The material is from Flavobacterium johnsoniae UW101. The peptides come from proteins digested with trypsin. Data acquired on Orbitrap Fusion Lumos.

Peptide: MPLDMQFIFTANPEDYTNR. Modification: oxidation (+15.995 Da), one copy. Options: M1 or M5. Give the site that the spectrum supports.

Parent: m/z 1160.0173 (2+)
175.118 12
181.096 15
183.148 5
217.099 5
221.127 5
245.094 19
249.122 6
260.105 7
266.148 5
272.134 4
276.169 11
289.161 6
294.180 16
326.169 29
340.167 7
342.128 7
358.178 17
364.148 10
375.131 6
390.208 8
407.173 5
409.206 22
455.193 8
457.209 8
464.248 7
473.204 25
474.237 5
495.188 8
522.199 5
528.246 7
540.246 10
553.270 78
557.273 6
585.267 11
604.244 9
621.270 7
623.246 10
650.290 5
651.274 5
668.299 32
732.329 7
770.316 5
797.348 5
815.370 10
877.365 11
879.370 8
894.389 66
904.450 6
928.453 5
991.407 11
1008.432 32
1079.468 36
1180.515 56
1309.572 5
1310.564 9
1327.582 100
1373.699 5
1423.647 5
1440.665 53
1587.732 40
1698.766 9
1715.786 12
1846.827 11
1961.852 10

Placement on M1 fits b2 at 245.094, b3 at 358.178 and b4 at 473.204; placement on M5 does not. The residue carrying it is M1: M(ox)PLDMQFIFTANPEDYTNR.

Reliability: confident
Fragment annotation:
mz,ion
175.118,y1
181.096,b2-64
217.099,a2
221.127,int(FT-28)
245.094,b2
249.122,int(FT)
260.105,int(MQ)
272.134,y2-17
289.161,y2
294.180,b3-64
326.169,int(PLD)
340.167,b3-18
342.128,int(PED)
358.178,b3
375.131,int(DMQ)
390.208,y3
407.173,int(MQF)
409.206,b4-64
455.193,b4-18
457.209,int(PLDM)
473.204,b4
522.199,int(DMQF)
540.246,b5-64
553.270,y4
585.267,int(PLDMQ)
604.244,b5
650.290,y5-18
651.274,y5-17
668.299,y5
732.329,int(PLDMQF)
815.370,b7-64
877.365,y7-17
879.370,b7
894.389,y7
928.453,b8-64
991.407,y8-17
1008.432,y8
1079.468,y9
1180.515,y10
1309.572,y11-18
1310.564,y11-17
1327.582,y11
1423.647,y12-17
1440.665,y12
1587.732,y13
1698.766,y14-17
1715.786,y14
1846.827,y15
1961.852,y16